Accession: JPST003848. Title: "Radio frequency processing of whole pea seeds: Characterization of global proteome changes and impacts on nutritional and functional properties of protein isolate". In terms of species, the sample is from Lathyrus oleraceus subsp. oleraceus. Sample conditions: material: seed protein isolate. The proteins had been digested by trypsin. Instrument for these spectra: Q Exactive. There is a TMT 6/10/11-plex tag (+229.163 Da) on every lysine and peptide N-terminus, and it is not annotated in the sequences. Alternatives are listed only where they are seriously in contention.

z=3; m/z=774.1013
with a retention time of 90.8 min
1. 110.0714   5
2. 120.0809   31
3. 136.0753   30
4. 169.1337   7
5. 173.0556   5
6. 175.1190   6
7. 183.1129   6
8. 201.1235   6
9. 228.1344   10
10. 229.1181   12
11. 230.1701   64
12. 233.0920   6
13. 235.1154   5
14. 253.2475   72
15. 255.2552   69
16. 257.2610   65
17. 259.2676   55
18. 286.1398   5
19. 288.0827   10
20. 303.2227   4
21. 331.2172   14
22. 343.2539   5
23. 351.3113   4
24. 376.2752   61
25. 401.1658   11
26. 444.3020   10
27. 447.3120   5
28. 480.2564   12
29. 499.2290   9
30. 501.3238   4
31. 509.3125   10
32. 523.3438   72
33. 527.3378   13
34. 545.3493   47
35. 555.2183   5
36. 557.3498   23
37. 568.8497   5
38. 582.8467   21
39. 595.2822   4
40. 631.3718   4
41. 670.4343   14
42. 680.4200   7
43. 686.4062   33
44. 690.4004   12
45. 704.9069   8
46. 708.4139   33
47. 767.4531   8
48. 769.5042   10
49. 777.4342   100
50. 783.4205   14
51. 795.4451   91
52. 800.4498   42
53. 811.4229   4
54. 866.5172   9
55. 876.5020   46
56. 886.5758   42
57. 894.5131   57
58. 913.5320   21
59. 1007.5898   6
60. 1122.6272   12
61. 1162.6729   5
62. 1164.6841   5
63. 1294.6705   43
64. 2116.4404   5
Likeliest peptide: TLTYSVIDGDILNYFK (prob. 99%)
PTMs: only the fixed ones | Precursor mass error: +2.3 ppm | Matched intensity: 65% | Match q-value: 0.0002 | Protein: Bet v I/Major latex protein domain-containing protein (KIW84_043757, A0A9D4XIV2) | Protein positions: 83-98 | Protein's organism: Pisum sativum | Measured neutral mass: 2319.282 Da
Peak annotations:
ion	m/z
b5-H2O	777.4342
b5	795.4451
y2	523.3438
tag ion	230.1701
y1	376.2752
b6	894.5131
b3	545.3493
b6-H2O	876.5020
b10	1294.6705
y4	800.4498
b4	708.4139
y3	686.4062
immonium F	120.0809
immonium Y	136.0753
y5	913.5320
b1	331.2172
y4-NH3	783.4205
b3-H2O	527.3378
ID internal	229.1181
b8	1122.6272
b4-H2O	690.4004
IDGD internal	401.1658
LN internal	228.1344
b2	444.3020
DGD internal	288.0827
a6	866.5172
a5	767.4531
a4	680.4200
b7	1007.5898
ID-CO internal	201.1235
DG internal	173.0556
IDG internal	286.1398
a1	303.2227
Another precursor seems to contribute: KIADMFPFFEGTVFENGIDAAYR (4+), giving y1 175.1190, y4 480.2564, y5 595.2822, b4 886.5758, b6 1164.6841